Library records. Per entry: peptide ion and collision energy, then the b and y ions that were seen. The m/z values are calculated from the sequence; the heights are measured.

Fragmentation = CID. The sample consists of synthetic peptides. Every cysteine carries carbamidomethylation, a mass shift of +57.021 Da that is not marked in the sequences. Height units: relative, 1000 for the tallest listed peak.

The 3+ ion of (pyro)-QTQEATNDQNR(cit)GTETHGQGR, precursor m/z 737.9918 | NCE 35
277.64 40 <y5++>
328.17 60 <y6++>
341.15 200 <b3>
392.69 60 <y7++>
417.22 60 <y4>
443.21 30 <y8++>
470.19 450 <b4>
471.72 380 <y9++>
541.23 310 <b5>
550.27 160 <y10++>
554.28 50 <y5>
607.29 200 <y11++>
642.27 410 <b6>
671.32 170 <y12++>
714.80 90 <b13++>
728.83 790 <y13++>
756.32 80 <b7>
779.32 20 <b14++>
784.37 20 <y7>
785.85 490 <y14++>
836.38 780 <y15++>
871.89 1000 <y16++>
885.42 30 <y8>
898.38 30 <b16++>
926.89 90 <b17++>
936.41 240 <y17++>
990.92 10 <b18++>
999.40 50 <b9>
1113.44 50 <b10>
1270.53 20 <b11>

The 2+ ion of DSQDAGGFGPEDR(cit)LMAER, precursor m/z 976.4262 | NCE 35
304.16 50 <y2>
331.12 10 <b3>
375.20 190 <y3>
446.15 50 <b4>
506.24 190 <y4>
517.19 60 <b5>
559.27 30 <y9++>
574.21 60 <b6>
587.78 20 <y10++>
619.32 160 <y5>
631.23 90 <b7>
661.31 10 <y11++>
689.82 60 <y12++>
718.34 20 <y13++>
753.85 80 <y14++>
776.41 90 <y6>
778.30 340 <b8>
789.33 30 <b15++>
811.37 110 <y15++>
835.32 100 <b9>
875.40 70 <y16++>
891.44 130 <y7>
918.91 70 <y17++>
932.37 110 <b10>
1061.42 70 <b11>
1117.53 250 <y9>
1174.55 1000 <y10>
1176.44 80 <b12>
1321.62 160 <y11>
1333.53 80 <b13>
1378.64 140 <y12>
1435.66 340 <y13>
1446.61 80 <b14>
1506.70 40 <y14>
1577.65 140 <b15>
1621.73 90 <y15>
1648.69 70 <b16>
1777.73 150 <b17>

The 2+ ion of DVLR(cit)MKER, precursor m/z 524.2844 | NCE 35
175.12 220 <y1>
215.10 270 <b2>
243.14 60 <b4++>
282.15 10 <y4++>
304.16 220 <y2>
328.19 270 <b3>
360.69 140 <y5++>
417.24 730 <y6++>
432.26 250 <y3>
437.23 10 <b7++>
466.77 910 <y7++>
485.27 160 <b4>
563.30 1000 <y4>
616.31 60 <b5>
720.38 220 <y5>
744.41 40 <b6>
833.47 140 <y6>
873.45 200 <b7>
932.53 10 <y7>

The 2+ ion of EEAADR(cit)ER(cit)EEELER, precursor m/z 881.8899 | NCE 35
259.09 10 <b2>
304.16 340 <y2>
330.13 50 <b3>
401.17 40 <b4>
417.25 640 <y3>
480.21 20 <b8++>
516.19 160 <b5>
545.75 60 <y8++>
546.29 710 <y4>
609.25 10 <b10++>
624.30 130 <y9++>
673.28 80 <b6>
673.77 30 <b11++>
675.33 1000 <y5>
681.81 220 <y10++>
717.33 230 <y11++>
730.31 90 <b12++>
752.85 670 <y12++>
794.83 50 <b13++>
802.32 180 <b7>
804.37 960 <y6>
817.37 320 <y13++>
959.41 110 <b8>
961.46 680 <y7>
1088.45 120 <b9>
1090.50 800 <y8>
1217.49 170 <b10>
1247.59 330 <y9>
1346.53 220 <b11>
1362.61 320 <y10>
1433.65 170 <y11>
1459.62 90 <b12>
1504.69 20 <y12>
1588.66 150 <b13>

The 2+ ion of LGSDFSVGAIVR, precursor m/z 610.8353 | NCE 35
175.12 20 <y1>
258.14 30 <b3>
274.19 120 <y2>
373.17 160 <b4>
387.27 190 <y3>
424.75 30 <y8++>
458.31 160 <y4>
515.33 1000 <y5>
520.24 200 <b5>
525.78 50 <y10++>
554.29 40 <y11++>
614.40 30 <y6>
701.43 780 <y7>
706.34 170 <b7>
763.36 40 <b8>
834.40 70 <b9>
848.50 370 <y8>
947.48 50 <b10>
963.53 120 <y9>
1046.55 60 <b11>
1050.56 100 <y10>
1107.58 80 <y11>

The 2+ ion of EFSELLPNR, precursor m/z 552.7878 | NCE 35
175.12 20 <y1>
277.12 20 <b2>
371.22 20 <y6++>
386.21 1000 <y3>
414.73 30 <y7++>
488.27 40 <y8++>
493.19 30 <b4>
499.30 240 <y4>
606.28 70 <b5>
612.38 100 <y5>
719.36 200 <b6>
741.43 40 <y6>
828.46 90 <y7>
975.53 10 <y8>

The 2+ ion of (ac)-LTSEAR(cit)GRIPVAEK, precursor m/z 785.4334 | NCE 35
257.15 50 <b2>
276.16 80 <y2>
344.18 20 <b3>
347.19 180 <y3>
435.26 10 <y8++>
446.26 30 <y4>
457.74 40 <b8++>
473.22 160 <b4>
513.81 20 <y9++>
543.31 810 <y5>
544.26 470 <b5>
549.32 120 <y10++>
562.81 40 <b10++>
612.34 50 <b11++>
613.85 60 <y11++>
647.86 150 <b12++>
656.40 150 <y6>
657.36 180 <y12++>
701.35 30 <b6>
707.89 220 <y13++>
712.38 20 <b13++>
758.37 270 <b7>
812.50 100 <y7>
869.52 1000 <y8>
914.47 160 <b8>
1026.61 120 <y9>
1027.55 840 <b9>
1097.64 60 <y10>
1124.61 10 <b10>
1223.67 270 <b11>
1226.69 30 <y11>
1294.71 270 <b12>
1313.72 40 <y12>
1423.75 250 <b13>

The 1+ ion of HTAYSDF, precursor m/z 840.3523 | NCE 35
239.11 30 <b2>
310.15 80 <b3>
368.15 30 <y3>
473.21 260 <b4>
531.21 60 <y4>
560.25 210 <b5>
602.25 110 <y5>
675.27 1000 <b6>
703.29 110 <y6>

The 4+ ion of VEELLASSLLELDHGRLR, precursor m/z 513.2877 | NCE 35
229.12 450 <b2>
251.17 10 <y4++>
319.70 140 <y5++>
358.16 110 <b3>
370.21 100 <y9+++>
377.21 50 <y6++>
407.91 100 <y10+++>
433.75 180 <y7++>
436.92 170 <y11+++>
444.30 10 <y3>
465.93 410 <y12+++>
471.24 120 <b4>
489.61 420 <y13+++>
498.27 700 <y8++>
527.30 150 <y14+++>
554.81 850 <y9++>
565.00 140 <y15+++>
584.33 130 <b5>
608.01 1000 <y16+++>
611.36 330 <y10++>
638.38 20 <y5>
651.03 240 <y17+++>
655.37 510 <b6>
698.39 680 <y12++>
733.91 640 <y13++>
742.40 20 <b7>
790.45 400 <y14++>
829.43 60 <b8>
846.99 60 <y15++>
942.51 30 <b9>

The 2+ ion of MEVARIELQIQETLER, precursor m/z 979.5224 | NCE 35
304.16 50 <y2>
360.16 90 <b3>
417.25 120 <y3>
471.76 20 <b8++>
518.29 220 <y4>
565.31 40 <y9++>
587.30 210 <b5>
592.33 90 <b10++>
629.84 60 <y10++>
647.34 150 <y5>
686.38 100 <y11++>
700.38 80 <b6>
720.88 30 <b12++>
764.43 90 <y12++>
771.40 110 <b13++>
775.39 240 <y6>
799.95 70 <y13++>
827.95 20 <b14++>
829.42 790 <b7>
849.48 740 <y14++>
888.48 210 <y7>
914.00 340 <y15++>
942.51 100 <b8>
1016.54 400 <y8>
1070.57 330 <b9>
1129.62 1000 <y9>
1183.65 430 <b10>
1258.66 360 <y10>
1311.71 320 <b11>
1371.75 330 <y11>
1440.75 360 <b12>
1527.85 70 <y12>
1541.80 60 <b13>
1654.88 70 <b14>
1783.93 590 <b15>

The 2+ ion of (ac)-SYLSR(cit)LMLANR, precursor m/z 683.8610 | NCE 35
289.16 610 <y2>
293.11 50 <b2>
360.20 680 <y3>
382.20 10 <b6++>
406.20 190 <b3>
437.75 30 <y7++>
447.72 10 <b7++>
473.28 1000 <y4>
481.27 80 <y8++>
493.23 190 <b4>
504.27 50 <b8++>
537.81 90 <y9++>
539.78 10 <b9++>
604.32 360 <y5>
619.34 270 <y10++>
650.31 140 <b5>
717.41 100 <y6>
763.40 430 <b6>
874.49 40 <y7>
894.44 780 <b7>
961.52 260 <y8>
1007.52 450 <b8>
1074.61 10 <y9>
1078.56 570 <b9>
1192.60 90 <b10>
1237.67 30 <y10>

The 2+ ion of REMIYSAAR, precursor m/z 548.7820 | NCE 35
175.12 310 <y1>
246.16 40 <y2>
265.64 20 <b4++>
286.15 100 <b2>
317.19 80 <y3>
340.69 20 <y6++>
347.17 20 <b5++>
390.69 30 <b6++>
404.23 70 <y4>
406.21 40 <y7++>
417.19 120 <b3>
461.73 60 <b8++>
470.73 140 <y8++>
530.28 1000 <b4>
567.29 170 <y5>
680.37 150 <y6>
693.34 100 <b5>
780.37 140 <b6>
811.41 440 <y7>
851.41 390 <b7>
922.45 640 <b8>
940.46 460 <y8>

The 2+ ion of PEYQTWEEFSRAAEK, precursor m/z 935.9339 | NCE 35
276.16 20 <y2>
347.19 40 <y3>
390.17 130 <b3>
418.23 90 <y4>
518.22 160 <b4>
533.76 20 <y9++>
574.33 90 <y5>
619.27 80 <b5>
626.80 30 <y10++>
661.36 160 <y6>
677.33 40 <y11++>
727.32 70 <b11++>
741.35 90 <y12++>
762.84 110 <b12++>
798.36 110 <b13++>
805.35 100 <b6>
808.43 230 <y7>
822.89 1000 <y13++>
862.88 380 <b14++>
887.41 180 <y14++>
1063.44 50 <b8>
1066.52 340 <y9>
1210.51 30 <b9>
1252.60 380 <y10>
1297.54 30 <b10>
1353.64 360 <y11>
1453.64 100 <b11>
1481.70 80 <y12>
1524.68 80 <b12>
1595.71 120 <b13>
1644.77 40 <y13>
1724.76 60 <b14>